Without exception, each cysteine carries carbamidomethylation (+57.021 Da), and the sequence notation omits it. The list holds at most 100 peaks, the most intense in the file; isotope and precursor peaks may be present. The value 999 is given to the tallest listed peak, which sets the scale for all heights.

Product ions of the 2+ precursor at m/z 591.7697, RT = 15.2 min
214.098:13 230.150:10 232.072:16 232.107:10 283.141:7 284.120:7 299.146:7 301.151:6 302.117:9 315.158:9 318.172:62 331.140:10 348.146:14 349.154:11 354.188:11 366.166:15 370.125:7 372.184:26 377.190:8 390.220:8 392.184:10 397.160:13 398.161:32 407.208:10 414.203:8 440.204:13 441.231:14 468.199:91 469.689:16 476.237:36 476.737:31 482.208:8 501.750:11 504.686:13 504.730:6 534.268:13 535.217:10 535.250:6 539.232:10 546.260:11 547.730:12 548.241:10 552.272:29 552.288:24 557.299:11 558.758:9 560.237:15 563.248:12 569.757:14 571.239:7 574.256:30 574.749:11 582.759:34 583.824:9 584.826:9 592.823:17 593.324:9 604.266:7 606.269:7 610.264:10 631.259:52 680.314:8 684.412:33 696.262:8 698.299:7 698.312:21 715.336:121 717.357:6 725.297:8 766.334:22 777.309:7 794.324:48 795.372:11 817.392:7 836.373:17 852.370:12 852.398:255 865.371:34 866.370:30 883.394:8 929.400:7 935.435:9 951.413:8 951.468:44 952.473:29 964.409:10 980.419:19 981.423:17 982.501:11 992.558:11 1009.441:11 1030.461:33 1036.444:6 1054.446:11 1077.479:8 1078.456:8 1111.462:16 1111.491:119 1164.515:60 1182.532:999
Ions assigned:
- 318.172: y3
- 552.272: y5
- 715.336: y6
- 852.398: y7
- 951.468: y8
- 476.237: y8^2
- 1111.491: y9
- 232.072: b2
- 331.140: b3
- 468.199: b4
- 631.259: b5
- 794.324: b6
- 865.371: b7
- 1036.444: b9
- 301.151: y3-NH3
- 372.184: y4-NH3
- 535.250: y5-NH3
- 698.312: y6-NH3
- 547.730: y9-NH3^2
- 440.204: a4
- 766.334: a6
- 582.759: prec-H2O^2
- 1182.532: prec
- 397.160: int CVH
- 476.737: y8^2+i
- 866.370: b7+i
- 952.473: y8+i
Candidate peptides:
- ACVHYYANGK: 0.99
PTMs: only the fixed ones
Calculated monoisotopic mass: 1181.5288 Da
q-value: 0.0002
Termini: one end was not made by the enzyme

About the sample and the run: The sample was taken from Caulobacter vibrioides NA1000. Sample details: strain: NA1000; medium: PYE. The sample was digested using trypsin. Measured on timsTOF Pro.